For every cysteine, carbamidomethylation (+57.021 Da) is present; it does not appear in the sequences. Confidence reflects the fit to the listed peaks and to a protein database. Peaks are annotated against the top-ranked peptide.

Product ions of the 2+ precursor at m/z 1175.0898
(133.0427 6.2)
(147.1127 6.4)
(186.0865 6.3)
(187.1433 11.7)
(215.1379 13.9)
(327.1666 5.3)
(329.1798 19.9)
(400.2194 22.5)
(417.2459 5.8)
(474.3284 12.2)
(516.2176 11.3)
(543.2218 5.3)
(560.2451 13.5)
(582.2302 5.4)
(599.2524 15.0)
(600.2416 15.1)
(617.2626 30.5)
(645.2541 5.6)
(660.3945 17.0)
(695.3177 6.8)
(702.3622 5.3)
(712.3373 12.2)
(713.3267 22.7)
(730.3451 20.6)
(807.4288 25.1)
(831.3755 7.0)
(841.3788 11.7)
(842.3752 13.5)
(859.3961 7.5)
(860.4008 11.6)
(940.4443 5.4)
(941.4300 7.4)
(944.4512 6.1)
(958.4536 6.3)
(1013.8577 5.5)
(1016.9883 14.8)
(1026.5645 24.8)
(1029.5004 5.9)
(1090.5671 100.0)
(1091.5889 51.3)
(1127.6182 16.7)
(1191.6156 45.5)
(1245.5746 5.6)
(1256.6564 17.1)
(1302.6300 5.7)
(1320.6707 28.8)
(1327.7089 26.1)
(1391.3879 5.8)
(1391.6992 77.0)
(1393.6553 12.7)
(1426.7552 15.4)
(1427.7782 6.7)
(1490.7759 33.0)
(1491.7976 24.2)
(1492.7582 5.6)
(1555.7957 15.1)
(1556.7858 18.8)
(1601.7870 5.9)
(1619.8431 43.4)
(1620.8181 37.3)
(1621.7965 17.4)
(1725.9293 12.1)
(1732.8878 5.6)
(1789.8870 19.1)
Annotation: 147.11 -> y(1); 474.33 -> y(4); 660.39 -> y(6); 807.43 -> y(7); 1090.57 -> y(10); 1191.62 -> y(11); 1320.67 -> y(12); 1391.70 -> y(13); 1490.78 -> y(14); 1619.84 -> y(15); 1732.89 -> y(16); 215.14 -> b(2); 329.18 -> b(3); 400.22 -> b(4); 560.25 -> b(5); 617.26 -> b(6); 730.35 -> b(7); 859.40 -> b(8); 958.45 -> b(9); 1029.50 -> b(10); 1327.71 -> y(13)-CH4SO; 1601.79 -> y(15)-H2O; 1725.93 -> y(17)-CH4SO; 543.22 -> b(5)-NH3; 599.25 -> b(6)-H2O; 600.24 -> b(6)-NH3; 712.34 -> b(7)-H2O; 713.33 -> b(7)-NH3; 841.38 -> b(8)-H2O; 842.38 -> b(8)-NH3; 940.44 -> b(9)-H2O; 941.43 -> b(9)-NH3; 187.14 -> a(2); 702.36 -> a(7); 186.09 -> internal NA; 133.04 -> imm. C(cam)
What it could be:
1. TLNACGIEVAETPSVM(ox)GETLIK, 99%
Mods: oxidation on M16
Elemental formula: C99H169N25O36S2
Matched intensity: 65%
Cleavages seen: 15 of 21
Source protein: Succinate--CoA ligase [ADP-forming] subunit alpha (sucD, P80865)
Organism: Bacillus subtilis

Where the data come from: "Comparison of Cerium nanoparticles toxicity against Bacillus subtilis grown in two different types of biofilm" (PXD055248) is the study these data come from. Sample origin: Bacillus subtilis. The sample: strain: NCIB3610. Digested with trypsin. Mass spectrometer: Q Exactive.